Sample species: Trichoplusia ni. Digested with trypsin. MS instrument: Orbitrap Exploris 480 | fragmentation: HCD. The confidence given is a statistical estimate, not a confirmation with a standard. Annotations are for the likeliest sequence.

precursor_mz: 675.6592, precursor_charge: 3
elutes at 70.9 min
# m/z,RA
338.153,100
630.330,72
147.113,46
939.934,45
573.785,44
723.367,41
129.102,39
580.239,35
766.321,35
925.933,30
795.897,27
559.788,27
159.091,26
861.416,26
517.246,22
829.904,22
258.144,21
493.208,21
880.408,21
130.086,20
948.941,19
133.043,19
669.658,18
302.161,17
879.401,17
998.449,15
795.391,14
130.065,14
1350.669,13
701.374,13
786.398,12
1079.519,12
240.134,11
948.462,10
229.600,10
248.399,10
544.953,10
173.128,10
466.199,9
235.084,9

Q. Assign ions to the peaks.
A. y1 147.113; y4 493.208; y5 580.239; y6 766.321; y7 879.401; y9 1079.519; y12 1350.669; b5++ 338.153; b9++ 517.246; b10++ 573.785; b11++ 630.330; b12++ 723.367; b14++ 795.391; b16++ 939.934; y1-H2O 129.102; y1-NH3 130.086; y2-H2O 258.144; b14-H2O++ 786.398; p-H2O+++ 669.658; Imm-C(cam) 133.043; Imm-W 159.091; b14++ isotope 795.897

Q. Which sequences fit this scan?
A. SRRC(cam)DASLSLLWSGC(cam)EK (99%)

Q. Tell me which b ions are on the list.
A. b5, b9, b10, b11, b12, b14 and b16.

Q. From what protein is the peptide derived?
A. Midasin (LOC113494871, A0A7E5VLK3), residues 4018 to 4034.

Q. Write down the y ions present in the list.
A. y1, y4, y5, y6, y7, y9 and y12.